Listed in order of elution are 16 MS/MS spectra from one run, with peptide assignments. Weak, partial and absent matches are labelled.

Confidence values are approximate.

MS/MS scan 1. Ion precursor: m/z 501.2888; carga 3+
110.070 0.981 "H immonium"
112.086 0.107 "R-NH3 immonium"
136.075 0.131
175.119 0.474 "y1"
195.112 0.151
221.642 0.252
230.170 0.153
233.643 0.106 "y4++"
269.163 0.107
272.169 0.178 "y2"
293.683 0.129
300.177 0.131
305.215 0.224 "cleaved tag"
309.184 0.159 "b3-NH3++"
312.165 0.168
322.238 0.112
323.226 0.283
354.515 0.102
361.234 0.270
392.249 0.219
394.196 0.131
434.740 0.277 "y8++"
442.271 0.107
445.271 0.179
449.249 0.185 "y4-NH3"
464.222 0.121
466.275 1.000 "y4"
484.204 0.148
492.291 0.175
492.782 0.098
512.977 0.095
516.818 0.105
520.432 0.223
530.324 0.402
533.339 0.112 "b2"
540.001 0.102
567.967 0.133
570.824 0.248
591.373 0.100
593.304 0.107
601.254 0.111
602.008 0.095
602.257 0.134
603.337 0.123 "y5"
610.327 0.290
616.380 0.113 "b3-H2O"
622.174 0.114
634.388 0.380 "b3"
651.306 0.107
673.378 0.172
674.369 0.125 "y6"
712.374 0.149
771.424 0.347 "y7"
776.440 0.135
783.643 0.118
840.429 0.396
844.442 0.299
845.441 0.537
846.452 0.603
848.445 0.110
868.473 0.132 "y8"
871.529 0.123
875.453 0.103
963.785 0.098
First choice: (+304.21)-R(+0.98)ATPPAHPPPR (confidence 0.85)

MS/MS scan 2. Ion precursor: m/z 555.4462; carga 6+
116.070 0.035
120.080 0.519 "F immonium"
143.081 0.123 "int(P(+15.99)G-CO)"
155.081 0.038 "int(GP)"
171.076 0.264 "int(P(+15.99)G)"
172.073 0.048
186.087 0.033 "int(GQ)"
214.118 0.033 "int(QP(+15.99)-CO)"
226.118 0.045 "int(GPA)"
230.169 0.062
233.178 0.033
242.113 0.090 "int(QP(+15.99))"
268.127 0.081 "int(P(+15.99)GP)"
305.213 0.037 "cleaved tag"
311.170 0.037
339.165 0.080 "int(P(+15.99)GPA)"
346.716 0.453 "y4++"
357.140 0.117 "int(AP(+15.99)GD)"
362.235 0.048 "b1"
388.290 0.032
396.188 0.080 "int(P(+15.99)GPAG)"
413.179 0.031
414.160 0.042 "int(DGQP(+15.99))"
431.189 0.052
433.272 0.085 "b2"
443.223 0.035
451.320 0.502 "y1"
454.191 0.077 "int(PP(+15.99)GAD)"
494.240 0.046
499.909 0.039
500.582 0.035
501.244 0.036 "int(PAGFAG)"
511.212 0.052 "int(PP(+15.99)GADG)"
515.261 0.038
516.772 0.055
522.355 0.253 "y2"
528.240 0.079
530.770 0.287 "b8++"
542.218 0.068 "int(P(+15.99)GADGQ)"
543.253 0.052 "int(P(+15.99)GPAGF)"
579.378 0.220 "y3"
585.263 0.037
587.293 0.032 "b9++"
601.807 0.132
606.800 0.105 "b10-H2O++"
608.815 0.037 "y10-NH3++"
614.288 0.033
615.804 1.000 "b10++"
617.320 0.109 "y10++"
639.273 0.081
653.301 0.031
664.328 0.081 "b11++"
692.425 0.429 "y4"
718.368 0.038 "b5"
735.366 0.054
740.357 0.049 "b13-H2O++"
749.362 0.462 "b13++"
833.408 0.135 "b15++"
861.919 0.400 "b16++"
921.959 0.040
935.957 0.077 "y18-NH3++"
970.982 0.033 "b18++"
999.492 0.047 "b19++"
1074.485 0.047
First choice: (+304.21)-GAP(+15.99)GDRGEP(+15.99)GPP(+15.99)GPAGFAGPP(+15.99)GADGQP(+15.99)GAK(+304.21) (confidence 0.70)

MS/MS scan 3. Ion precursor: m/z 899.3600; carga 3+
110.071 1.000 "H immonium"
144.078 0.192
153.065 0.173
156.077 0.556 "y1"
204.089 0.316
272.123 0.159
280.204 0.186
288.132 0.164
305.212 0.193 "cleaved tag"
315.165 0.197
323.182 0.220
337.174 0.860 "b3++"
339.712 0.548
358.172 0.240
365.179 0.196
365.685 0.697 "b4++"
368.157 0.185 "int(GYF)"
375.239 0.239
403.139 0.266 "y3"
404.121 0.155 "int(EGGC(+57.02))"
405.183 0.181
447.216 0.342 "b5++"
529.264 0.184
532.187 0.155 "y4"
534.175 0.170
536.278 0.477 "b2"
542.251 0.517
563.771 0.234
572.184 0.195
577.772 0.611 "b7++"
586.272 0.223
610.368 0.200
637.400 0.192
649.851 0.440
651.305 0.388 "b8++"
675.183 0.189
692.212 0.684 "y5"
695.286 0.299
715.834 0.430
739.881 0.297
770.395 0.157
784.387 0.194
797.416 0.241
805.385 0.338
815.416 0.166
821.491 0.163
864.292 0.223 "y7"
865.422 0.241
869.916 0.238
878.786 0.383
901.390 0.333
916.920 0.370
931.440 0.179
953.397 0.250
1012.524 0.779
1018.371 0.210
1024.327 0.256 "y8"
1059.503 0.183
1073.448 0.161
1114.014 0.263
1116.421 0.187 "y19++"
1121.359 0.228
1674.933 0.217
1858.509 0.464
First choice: (+304.21)-C(+57.02)AHGYFNFQEGGC(+57.02)TAC(+57.02)EC(+57.02)SH (confidence 0.99)

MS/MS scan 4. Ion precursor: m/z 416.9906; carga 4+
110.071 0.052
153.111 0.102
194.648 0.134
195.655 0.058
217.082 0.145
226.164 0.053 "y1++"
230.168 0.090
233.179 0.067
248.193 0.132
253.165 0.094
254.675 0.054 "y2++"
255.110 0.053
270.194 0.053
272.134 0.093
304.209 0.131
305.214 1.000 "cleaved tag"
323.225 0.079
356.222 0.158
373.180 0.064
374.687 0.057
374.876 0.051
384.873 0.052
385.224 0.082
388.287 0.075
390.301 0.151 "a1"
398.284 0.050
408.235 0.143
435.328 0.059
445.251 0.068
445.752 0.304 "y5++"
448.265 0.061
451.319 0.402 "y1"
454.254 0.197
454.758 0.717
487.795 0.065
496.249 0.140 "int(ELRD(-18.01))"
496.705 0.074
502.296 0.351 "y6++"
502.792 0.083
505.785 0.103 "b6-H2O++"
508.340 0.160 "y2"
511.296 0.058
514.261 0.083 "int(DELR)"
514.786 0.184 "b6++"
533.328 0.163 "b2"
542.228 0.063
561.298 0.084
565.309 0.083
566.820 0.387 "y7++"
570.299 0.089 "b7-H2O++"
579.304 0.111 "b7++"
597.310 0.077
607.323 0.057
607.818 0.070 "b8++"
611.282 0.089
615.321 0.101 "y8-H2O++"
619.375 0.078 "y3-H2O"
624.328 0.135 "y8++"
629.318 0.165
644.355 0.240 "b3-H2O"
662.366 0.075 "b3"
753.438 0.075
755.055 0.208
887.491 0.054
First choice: (+304.21)-LDELRD(-18.01)EGK(+304.21) (confidence 0.40); (+304.21)-LDE(-18.01)LRDEGK(+304.21) (confidence 0.40)

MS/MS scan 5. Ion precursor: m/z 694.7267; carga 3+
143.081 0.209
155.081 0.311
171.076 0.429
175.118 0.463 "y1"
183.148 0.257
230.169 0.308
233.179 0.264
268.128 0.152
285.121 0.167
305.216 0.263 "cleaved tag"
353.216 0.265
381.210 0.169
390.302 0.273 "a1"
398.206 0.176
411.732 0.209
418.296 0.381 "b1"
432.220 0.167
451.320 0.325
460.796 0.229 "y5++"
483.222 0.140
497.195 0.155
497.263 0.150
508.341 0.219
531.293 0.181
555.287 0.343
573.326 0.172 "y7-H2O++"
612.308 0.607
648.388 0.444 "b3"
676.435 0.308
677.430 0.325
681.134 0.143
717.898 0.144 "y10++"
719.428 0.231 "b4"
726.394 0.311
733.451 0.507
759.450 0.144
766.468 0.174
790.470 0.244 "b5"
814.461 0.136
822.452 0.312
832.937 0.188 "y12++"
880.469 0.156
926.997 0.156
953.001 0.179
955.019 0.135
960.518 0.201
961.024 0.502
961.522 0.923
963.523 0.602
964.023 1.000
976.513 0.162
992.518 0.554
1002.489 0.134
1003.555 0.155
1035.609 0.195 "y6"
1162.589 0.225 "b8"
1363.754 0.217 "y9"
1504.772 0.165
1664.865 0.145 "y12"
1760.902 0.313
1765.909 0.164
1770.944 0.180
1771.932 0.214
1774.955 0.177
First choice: (+304.21)-LTEAAEQN(+0.98)K(+304.21)EAIR (confidence 0.99)

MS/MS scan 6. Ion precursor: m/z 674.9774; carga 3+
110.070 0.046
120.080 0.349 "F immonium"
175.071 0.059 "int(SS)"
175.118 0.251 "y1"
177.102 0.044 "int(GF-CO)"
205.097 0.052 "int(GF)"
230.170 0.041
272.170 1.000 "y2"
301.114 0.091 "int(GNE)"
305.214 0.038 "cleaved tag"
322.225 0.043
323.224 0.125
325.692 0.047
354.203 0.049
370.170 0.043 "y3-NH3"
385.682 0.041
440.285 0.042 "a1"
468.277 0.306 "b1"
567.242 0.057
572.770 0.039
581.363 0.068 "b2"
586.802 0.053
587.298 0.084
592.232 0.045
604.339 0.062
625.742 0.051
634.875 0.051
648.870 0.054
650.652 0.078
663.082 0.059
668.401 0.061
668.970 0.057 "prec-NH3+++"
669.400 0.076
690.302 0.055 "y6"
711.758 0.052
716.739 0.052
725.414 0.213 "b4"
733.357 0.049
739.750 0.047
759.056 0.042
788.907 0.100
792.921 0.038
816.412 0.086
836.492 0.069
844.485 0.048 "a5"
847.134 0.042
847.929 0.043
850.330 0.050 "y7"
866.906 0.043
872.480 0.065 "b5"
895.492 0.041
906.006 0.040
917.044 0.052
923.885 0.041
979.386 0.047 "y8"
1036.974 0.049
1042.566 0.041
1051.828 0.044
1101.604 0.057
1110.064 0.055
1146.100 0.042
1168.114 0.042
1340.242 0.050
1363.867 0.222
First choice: (+304.21)-YISGFGNEC(+57.02)SSEDPR picked at isotope +1 (confidence 0.99)

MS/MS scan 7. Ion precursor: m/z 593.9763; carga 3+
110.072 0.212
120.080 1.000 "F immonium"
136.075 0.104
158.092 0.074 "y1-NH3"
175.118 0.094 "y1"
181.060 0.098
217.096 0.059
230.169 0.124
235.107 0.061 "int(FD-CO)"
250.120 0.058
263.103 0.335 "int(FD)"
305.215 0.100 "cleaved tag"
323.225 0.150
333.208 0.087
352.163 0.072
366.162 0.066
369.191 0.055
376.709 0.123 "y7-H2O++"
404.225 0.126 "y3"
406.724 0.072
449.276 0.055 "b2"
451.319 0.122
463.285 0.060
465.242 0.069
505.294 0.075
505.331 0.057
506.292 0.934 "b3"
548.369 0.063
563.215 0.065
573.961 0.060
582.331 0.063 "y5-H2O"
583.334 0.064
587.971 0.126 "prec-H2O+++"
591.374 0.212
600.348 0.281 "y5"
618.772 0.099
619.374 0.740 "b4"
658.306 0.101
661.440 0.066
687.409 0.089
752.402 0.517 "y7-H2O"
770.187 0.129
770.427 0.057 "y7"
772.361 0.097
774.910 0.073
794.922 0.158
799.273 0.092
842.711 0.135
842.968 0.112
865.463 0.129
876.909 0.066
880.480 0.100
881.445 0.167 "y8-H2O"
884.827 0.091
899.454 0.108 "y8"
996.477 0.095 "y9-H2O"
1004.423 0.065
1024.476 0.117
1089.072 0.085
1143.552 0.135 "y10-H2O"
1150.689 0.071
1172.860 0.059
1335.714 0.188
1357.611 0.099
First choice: (+304.21)-GSGIFDEST(-18.01)PVQTR (confidence 0.50); (+304.21)-GSGIFDES(-18.01)TPVQTR (confidence 0.35); (+304.21)-GSGIFDE(-18.01)STPVQTR (confidence 0.05)

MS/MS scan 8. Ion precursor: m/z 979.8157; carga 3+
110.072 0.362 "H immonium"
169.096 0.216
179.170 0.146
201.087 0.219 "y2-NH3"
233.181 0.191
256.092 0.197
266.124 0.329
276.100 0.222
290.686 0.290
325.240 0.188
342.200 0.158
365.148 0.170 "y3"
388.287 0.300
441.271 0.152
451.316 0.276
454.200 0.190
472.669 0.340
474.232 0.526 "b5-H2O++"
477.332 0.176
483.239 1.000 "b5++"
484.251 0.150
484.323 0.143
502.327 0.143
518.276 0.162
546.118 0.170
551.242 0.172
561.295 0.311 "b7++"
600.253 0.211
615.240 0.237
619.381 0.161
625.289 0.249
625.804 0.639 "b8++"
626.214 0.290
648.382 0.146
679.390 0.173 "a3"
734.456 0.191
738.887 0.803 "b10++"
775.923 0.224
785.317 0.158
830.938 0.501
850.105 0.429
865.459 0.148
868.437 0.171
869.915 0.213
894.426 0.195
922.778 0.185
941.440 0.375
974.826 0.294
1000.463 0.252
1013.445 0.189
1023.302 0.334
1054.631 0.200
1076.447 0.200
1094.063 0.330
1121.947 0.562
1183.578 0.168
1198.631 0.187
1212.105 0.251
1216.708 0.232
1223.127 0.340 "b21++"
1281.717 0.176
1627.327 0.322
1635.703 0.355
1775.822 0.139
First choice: (+304.21)-HHQEEVGELLGQIQGSGAAQAQM(+15.99)QA (confidence 0.75)

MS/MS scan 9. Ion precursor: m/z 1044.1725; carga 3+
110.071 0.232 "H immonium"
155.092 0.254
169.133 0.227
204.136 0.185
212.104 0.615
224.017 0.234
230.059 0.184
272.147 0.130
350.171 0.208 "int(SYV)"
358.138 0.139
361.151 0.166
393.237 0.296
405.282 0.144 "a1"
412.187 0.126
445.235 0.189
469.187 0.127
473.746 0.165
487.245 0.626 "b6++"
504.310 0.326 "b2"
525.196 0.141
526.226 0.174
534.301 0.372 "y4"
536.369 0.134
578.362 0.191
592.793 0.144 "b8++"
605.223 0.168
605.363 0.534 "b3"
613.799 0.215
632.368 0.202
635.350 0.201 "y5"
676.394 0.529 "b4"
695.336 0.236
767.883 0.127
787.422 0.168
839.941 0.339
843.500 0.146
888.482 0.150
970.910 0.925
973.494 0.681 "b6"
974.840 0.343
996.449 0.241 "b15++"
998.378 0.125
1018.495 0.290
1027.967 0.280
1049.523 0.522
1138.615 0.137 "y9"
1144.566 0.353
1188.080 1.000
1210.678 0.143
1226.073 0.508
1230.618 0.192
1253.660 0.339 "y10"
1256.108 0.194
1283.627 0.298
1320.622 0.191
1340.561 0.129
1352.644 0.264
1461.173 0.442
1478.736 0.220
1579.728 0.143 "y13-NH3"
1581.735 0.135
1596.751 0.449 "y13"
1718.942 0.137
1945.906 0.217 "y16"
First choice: (+304.21)-QATAHC(+57.02)PNSYVNNN(+0.98)DIYQVTPVYR picked at isotope +1 (confidence 0.60); (+304.21)-QATAHC(+57.02)PNSYVN(+0.98)NNDIYQVTPVYR picked at isotope +1 (confidence 0.20); (+304.21)-QATAHC(+57.02)PNSYVNN(+0.98)NDIYQVTPVYR picked at isotope +1 (confidence 0.10)

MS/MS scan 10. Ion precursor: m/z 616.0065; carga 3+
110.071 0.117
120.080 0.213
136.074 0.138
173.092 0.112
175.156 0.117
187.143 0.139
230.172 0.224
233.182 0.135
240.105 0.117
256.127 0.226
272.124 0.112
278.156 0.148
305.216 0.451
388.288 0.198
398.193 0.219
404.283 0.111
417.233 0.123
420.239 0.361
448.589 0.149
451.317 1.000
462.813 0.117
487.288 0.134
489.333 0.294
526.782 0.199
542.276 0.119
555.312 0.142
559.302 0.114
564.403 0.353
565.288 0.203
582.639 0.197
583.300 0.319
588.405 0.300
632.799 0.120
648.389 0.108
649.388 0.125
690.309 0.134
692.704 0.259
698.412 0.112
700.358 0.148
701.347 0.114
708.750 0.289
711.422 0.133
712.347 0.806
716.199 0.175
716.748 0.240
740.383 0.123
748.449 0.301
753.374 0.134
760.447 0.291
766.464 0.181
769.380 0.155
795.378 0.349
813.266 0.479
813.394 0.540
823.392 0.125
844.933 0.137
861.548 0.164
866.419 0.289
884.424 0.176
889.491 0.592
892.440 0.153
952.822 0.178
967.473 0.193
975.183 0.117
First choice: none found

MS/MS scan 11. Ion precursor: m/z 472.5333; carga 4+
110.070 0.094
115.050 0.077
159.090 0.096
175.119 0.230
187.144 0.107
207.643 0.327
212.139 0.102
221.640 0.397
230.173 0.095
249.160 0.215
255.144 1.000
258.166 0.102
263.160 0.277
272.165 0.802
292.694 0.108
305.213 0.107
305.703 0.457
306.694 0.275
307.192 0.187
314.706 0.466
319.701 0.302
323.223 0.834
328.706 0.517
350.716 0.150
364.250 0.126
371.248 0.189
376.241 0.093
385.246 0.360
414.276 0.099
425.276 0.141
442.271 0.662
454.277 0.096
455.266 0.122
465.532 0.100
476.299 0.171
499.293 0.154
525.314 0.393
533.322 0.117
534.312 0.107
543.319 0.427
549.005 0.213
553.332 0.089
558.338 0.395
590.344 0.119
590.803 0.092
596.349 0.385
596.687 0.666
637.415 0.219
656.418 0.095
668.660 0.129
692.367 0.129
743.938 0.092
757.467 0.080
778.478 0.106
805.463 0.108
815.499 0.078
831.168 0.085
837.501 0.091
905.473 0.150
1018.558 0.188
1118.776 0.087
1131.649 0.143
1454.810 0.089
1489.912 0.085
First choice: none found

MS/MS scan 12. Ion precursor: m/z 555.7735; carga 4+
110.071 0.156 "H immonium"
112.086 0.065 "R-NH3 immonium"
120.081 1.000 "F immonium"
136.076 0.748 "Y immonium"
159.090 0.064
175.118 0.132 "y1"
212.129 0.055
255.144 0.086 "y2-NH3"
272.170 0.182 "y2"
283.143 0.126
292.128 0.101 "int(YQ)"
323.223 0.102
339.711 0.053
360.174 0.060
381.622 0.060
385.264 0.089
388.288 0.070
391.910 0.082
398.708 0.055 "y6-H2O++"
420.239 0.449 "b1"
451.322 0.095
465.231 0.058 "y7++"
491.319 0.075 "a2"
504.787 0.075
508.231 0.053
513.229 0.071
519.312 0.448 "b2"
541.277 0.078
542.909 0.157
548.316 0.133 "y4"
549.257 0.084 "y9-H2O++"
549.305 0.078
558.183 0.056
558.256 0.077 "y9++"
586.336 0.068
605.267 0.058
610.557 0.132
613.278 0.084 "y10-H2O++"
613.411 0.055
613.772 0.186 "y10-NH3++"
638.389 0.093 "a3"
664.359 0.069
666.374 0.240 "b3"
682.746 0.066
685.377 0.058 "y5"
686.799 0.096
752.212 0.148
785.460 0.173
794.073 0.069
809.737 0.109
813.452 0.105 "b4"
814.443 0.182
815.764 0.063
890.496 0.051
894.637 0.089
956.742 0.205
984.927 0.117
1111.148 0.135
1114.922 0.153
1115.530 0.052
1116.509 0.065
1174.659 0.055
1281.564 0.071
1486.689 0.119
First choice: (+304.21)-DVFFYQADDEHYIPR picked at isotope +1 (confidence 0.99)

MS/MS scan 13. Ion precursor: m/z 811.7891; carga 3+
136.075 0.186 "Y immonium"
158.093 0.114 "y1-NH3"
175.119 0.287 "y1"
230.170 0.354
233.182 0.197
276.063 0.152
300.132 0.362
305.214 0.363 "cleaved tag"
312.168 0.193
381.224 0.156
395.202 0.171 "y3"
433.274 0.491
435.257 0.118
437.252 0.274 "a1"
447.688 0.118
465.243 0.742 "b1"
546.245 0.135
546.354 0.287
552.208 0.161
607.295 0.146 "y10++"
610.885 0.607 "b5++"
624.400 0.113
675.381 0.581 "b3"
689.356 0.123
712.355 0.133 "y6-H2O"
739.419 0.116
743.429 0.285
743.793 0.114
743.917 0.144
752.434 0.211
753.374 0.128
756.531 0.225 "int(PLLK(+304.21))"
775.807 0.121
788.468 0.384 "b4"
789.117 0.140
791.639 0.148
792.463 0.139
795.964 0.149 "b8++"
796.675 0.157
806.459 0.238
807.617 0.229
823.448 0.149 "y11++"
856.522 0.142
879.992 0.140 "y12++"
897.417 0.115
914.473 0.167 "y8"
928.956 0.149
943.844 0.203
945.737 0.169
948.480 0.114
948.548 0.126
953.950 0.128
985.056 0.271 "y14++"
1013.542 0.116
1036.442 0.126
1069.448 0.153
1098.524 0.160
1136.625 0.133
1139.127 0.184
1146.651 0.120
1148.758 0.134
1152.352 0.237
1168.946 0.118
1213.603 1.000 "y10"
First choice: (+304.21)-C(+57.02)PLLK(+304.21)P(+15.99)WALTFSYGR (confidence 0.55); (+304.21)-C(+57.02)PLLK(+304.21)PW(+15.99)ALTFSYGR (confidence 0.20)

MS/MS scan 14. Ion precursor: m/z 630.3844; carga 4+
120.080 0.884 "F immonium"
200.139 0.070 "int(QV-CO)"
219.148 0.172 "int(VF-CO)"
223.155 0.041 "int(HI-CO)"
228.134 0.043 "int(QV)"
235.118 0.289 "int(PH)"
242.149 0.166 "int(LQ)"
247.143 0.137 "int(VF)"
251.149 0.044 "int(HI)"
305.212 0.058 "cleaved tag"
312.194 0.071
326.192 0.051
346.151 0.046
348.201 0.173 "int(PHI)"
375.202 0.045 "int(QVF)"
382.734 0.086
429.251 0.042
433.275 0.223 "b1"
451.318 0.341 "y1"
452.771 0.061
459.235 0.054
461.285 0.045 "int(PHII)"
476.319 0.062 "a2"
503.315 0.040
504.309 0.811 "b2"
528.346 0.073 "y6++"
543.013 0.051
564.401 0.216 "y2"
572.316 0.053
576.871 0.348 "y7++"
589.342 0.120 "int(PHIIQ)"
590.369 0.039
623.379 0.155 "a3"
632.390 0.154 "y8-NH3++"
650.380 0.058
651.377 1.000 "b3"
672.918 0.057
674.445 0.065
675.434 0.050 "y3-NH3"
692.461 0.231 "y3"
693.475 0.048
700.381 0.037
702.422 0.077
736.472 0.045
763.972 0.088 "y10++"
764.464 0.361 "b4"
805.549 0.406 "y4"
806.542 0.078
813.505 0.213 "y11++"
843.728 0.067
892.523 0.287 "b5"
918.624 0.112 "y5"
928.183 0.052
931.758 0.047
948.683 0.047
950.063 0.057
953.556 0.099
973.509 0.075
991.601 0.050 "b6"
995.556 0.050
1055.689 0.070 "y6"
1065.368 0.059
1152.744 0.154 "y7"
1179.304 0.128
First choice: (+304.21)-QAFLQVFVQPHIIQLK(+304.21) picked at isotope +1 (confidence 0.99)

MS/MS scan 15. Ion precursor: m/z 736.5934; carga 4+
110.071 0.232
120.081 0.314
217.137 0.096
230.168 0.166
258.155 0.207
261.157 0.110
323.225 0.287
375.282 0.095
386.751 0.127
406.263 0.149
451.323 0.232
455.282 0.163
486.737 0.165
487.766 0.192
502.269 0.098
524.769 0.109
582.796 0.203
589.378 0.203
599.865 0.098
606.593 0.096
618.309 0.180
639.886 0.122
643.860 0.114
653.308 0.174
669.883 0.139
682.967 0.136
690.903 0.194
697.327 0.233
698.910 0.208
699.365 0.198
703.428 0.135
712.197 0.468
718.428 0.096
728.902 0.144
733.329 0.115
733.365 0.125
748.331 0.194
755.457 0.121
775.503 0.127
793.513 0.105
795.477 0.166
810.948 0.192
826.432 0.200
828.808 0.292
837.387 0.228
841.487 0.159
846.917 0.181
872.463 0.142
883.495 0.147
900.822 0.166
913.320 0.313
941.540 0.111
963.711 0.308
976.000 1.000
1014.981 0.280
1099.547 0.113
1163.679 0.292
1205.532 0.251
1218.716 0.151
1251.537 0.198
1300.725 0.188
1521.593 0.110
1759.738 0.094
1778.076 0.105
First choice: unassigned

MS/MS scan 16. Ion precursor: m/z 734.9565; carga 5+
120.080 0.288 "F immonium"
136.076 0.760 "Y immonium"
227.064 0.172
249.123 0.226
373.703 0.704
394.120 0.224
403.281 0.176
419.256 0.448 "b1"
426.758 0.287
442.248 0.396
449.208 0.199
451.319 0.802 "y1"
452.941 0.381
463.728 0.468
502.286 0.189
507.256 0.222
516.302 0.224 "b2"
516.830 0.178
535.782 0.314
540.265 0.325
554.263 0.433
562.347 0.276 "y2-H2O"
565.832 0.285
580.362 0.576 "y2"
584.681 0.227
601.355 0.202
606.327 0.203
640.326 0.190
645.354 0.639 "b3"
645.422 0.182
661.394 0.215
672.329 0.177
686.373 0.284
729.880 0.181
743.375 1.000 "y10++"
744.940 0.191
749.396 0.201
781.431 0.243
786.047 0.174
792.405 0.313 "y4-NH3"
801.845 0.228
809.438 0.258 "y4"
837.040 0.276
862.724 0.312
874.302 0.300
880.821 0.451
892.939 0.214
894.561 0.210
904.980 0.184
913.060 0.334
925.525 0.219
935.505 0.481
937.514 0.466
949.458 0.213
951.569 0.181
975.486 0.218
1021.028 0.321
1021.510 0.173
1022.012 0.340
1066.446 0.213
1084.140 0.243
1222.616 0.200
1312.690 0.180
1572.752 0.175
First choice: (+304.21)-NPETDTYILFNPWC(+57.02)EDDAVYLDNEK(+304.21) picked at isotope +1 (confidence 0.85)

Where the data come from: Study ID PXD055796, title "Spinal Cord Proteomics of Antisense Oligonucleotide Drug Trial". The sample under study is from Homo sapiens. Experimental condition: run type: fraction series; material: spinal cord tissue; extract: high-pH reversed-phase peptide fraction; fraction: 62. Enzyme: trypsin. Mass spectrometer Orbitrap Astral, fragmentation HCD.